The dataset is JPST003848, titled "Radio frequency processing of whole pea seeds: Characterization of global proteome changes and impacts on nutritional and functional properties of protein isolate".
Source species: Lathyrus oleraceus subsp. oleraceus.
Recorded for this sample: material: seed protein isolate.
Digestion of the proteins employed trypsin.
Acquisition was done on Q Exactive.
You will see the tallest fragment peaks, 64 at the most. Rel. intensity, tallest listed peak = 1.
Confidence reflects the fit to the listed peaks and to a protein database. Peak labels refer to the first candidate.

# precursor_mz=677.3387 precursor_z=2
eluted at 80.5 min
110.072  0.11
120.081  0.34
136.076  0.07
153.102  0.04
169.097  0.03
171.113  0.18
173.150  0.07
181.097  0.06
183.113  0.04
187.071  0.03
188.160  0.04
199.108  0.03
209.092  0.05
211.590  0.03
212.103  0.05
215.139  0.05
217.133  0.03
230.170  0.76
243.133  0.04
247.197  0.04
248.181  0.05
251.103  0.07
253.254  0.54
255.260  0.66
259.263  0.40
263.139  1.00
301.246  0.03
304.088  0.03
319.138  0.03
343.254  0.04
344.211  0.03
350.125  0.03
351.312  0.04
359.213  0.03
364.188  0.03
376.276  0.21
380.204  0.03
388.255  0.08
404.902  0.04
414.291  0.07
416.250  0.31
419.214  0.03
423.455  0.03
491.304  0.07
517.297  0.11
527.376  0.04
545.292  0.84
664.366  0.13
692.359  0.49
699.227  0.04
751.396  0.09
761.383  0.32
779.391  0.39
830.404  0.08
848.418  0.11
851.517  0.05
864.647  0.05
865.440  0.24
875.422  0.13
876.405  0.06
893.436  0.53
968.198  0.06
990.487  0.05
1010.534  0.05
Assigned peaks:
y(2)+ +PF: 263.139
y(3)+ +T: 364.188
b(1)+ +[TMT6plex]-W: 416.250
b(2)+ +E: 545.292
b(3)+ +F: 692.359
b(4)+ +S: 779.391
b(5)+ +N: 893.436
b(6)+ +P: 990.487
b(4)-H2O+: 761.383
b(5)-H2O+: 875.422
b(5)-NH3+: 876.405
a(1)+: 388.255
a(2)+: 517.297
a(3)+: 664.366
a(4)+: 751.396
a(5)+: 865.440
internal-PT-CO: 171.113
internal-PT-H2O: 181.097
internal-PT: 199.108
internal-NP: 212.103
F immonium: 120.081
intact tag: 230.170
Assignment: [TMT6plex]-WEFSNPTPF (prob. 0.99)
Formula: C63[13C]4H89N12[15N]O17
Calculated monoisotopic mass: 1352.6604 Da
Mass error: +1.8 ppm
Explained intensity: 63%
Bond coverage: 7 of 8
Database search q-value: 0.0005
Specificity: one end was not made by the enzyme
Order taken from the database: P8-F9